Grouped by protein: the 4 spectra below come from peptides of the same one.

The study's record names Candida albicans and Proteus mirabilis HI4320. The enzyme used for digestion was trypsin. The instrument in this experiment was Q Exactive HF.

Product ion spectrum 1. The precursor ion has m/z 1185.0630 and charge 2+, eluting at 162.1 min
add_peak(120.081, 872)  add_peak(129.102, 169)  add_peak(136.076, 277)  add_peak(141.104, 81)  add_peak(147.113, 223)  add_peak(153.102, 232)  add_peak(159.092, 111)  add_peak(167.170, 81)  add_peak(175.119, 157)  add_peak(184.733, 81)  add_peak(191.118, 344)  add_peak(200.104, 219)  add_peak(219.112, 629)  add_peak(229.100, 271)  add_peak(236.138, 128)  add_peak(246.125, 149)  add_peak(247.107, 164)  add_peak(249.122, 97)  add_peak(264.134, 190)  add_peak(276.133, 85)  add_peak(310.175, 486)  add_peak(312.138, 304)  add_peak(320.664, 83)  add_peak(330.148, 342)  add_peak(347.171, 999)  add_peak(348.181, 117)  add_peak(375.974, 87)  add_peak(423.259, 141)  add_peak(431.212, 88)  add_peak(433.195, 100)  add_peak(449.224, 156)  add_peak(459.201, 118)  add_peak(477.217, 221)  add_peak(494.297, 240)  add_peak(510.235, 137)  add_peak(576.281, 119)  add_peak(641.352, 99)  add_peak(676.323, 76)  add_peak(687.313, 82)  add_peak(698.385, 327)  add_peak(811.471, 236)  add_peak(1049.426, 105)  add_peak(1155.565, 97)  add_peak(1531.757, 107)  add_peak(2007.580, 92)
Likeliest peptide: FAQYPMTFVENDDIGFAIYK 99%
Assigned peaks:
b(3)	347.171
Imm-F	120.081
b(2)	219.112
y(2)	310.175
a(2)	191.118
b(3)-17	330.148
y(6)	698.385
Imm-Y	136.076
internal-PM	229.100
y(4)	494.297
y(7)	811.471
y(1)	147.113
internal-PMTF	477.217
internal-AQ	200.104
y(1)-18	129.102
y(3)	423.259
b(4)	510.235
internal-PMTFV	576.281
internal-TF	249.122
y(10)	1155.565
internal-GFA	276.133

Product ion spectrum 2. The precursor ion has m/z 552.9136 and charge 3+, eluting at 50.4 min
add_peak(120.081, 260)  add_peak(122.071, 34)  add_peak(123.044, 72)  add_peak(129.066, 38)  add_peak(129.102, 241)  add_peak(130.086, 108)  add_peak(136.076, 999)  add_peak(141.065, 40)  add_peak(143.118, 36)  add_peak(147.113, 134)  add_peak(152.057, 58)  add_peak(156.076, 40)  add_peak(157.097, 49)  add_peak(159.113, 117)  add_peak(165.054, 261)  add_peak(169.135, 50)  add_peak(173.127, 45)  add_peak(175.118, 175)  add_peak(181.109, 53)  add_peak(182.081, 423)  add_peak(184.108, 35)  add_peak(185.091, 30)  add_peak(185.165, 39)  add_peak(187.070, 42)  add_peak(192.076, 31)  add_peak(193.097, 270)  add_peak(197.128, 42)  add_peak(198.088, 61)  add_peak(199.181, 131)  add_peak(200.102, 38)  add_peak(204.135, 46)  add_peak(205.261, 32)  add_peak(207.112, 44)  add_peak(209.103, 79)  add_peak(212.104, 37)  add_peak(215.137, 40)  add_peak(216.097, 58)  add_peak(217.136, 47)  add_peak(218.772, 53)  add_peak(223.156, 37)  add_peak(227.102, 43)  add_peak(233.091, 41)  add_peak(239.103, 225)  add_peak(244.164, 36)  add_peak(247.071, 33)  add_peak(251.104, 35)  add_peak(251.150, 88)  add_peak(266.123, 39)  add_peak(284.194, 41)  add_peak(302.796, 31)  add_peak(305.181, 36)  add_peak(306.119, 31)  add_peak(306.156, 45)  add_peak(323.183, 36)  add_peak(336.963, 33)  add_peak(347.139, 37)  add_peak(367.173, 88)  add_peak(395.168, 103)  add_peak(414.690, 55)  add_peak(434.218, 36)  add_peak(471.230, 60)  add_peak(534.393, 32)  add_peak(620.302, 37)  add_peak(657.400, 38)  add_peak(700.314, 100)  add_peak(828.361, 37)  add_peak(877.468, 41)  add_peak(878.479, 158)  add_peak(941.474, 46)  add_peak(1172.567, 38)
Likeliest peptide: GEAHPAHQLMNTMGY 99%
Assigned peaks:
Imm-Y	136.076
y(1)	182.081
y(2)	239.103
b(4)	395.168
b(7)	700.314
a(4)	367.173
b(4)^2	198.088
b(9)^2	471.230
b(8)^2	414.690
b(9)	941.474
internal-AHP	306.156
b(2)	187.070
internal-MNT	347.139
b(8)	828.361

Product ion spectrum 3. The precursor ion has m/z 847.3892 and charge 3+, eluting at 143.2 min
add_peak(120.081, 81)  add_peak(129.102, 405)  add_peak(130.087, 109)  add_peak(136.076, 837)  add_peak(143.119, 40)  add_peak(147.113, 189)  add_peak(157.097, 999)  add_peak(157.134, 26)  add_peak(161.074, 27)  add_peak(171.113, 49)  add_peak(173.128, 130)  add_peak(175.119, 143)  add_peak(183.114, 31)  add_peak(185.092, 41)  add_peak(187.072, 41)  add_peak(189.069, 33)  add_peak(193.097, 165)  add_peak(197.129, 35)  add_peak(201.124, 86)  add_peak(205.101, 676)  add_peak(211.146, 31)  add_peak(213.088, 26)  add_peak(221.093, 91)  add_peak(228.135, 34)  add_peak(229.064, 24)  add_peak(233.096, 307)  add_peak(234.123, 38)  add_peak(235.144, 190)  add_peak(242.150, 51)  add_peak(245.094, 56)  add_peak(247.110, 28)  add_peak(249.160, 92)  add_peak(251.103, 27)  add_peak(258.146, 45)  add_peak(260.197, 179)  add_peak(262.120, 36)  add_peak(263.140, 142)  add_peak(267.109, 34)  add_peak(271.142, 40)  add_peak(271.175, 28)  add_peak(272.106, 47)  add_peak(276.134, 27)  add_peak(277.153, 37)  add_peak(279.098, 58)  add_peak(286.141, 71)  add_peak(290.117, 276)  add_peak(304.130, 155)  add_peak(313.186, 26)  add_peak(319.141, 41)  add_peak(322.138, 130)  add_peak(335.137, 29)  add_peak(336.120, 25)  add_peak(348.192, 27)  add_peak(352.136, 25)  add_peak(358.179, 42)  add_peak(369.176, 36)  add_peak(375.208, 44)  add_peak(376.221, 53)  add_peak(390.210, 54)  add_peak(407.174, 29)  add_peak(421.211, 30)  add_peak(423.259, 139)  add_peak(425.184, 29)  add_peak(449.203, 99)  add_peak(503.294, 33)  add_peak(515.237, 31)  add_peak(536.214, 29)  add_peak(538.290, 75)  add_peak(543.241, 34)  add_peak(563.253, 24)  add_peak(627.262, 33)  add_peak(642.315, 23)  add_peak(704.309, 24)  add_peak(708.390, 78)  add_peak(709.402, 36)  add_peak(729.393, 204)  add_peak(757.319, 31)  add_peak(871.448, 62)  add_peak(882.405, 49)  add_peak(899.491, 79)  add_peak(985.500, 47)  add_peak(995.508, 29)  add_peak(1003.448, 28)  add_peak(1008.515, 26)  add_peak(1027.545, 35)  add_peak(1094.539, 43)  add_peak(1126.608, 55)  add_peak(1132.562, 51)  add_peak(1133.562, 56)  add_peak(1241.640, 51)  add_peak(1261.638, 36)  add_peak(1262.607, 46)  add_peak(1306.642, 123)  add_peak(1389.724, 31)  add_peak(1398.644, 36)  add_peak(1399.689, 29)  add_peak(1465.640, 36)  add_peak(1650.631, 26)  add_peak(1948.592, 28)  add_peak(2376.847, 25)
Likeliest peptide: TMGYTVGNFGNHEFNYGLDYLK 99%
Assigned peaks:
Imm-Y	136.076
a(2)	205.101
y(1)-18	129.102
b(2)	233.096
b(3)	290.117
y(1)	147.113
y(2)	260.197
internal-GYT-18	304.130
y(3)	423.259
internal-GYT	322.138
y(1)-17	130.087
internal-YGLD	449.203
Imm-F	120.081
y(6)	708.390
y(4)	538.290
internal-GLD	286.141
y(7)	871.448
y(9)+i	1133.562
y(9)	1132.562
y(8)	985.500
b(3)-18	272.106
internal-TVG	258.146
internal-GNF	319.141
internal-VGN	271.142
y(11)	1398.644
a(3)	262.120
internal-GYTV	421.211
internal-FNY	425.184
internal-NYG	335.137
b(5)-18	536.214

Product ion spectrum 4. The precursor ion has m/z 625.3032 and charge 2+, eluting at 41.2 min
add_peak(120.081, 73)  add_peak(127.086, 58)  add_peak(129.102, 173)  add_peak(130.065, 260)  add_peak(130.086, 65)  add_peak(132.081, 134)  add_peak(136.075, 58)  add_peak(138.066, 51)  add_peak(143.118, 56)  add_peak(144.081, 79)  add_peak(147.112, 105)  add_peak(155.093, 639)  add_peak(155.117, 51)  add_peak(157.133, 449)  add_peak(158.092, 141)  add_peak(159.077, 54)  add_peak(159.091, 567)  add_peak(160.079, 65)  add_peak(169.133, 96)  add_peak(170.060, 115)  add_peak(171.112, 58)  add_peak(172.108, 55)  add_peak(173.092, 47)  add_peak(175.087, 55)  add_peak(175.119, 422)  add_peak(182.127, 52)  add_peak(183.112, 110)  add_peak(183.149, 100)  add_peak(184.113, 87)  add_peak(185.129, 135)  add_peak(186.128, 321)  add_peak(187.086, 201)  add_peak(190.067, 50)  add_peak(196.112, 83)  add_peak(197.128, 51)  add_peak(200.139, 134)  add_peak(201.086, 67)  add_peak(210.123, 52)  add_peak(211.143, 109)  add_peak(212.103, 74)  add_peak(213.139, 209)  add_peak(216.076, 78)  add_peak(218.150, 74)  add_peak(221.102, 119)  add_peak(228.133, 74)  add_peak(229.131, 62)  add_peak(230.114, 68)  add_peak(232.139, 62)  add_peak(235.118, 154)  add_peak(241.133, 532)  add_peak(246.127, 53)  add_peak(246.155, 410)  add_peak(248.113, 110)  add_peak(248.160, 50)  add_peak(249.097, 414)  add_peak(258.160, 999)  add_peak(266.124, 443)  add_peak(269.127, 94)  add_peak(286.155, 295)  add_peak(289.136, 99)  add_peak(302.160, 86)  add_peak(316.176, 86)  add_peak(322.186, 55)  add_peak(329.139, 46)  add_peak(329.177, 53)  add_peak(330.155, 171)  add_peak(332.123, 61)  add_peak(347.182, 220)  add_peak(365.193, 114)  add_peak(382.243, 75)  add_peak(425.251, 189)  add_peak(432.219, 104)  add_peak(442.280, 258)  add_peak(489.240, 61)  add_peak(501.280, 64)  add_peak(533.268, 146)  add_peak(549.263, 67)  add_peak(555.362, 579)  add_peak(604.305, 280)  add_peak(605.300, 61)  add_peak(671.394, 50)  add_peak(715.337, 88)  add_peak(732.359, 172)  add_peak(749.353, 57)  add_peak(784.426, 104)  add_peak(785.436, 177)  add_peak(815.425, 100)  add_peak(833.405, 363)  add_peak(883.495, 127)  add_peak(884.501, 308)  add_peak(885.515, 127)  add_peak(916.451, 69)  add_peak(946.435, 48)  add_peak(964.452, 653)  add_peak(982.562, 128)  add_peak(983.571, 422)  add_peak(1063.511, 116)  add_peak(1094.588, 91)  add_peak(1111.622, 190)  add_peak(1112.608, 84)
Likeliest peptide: WVMTQATGEAR 99%
Assigned peaks:
a(2)	258.160
y(9)	964.452
Imm-W	159.091
y(1)	175.119
y(2)	246.155
y(8)	833.405
b(2)	286.155
y(6)	604.305
y(7)	732.359
y(5)	533.268
y(1)-17	158.092
y(10)	1063.511
y(4)	432.219
y(7)-17	715.337
internal-ATG-18	212.103
internal-ATG	230.114
y(2)-17	229.131
y(9)-18	946.435

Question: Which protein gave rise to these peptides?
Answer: 2',3'-cyclic-nucleotide 2'-phosphodiesterase/3'-nucleotidase (cpdB, B4F2Y1, Proteus mirabilis).

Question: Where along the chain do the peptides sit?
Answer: GEAHPAHQLMNTMGY (97-111), TMGYTVGNFGNHEFNYGLDYLK (108-129), WVMTQATGEAR (311-321), FAQYPMTFVENDDIGFAIYK (625-644).

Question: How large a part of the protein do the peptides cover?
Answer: They account for 64 of the protein's 651 residues (10%).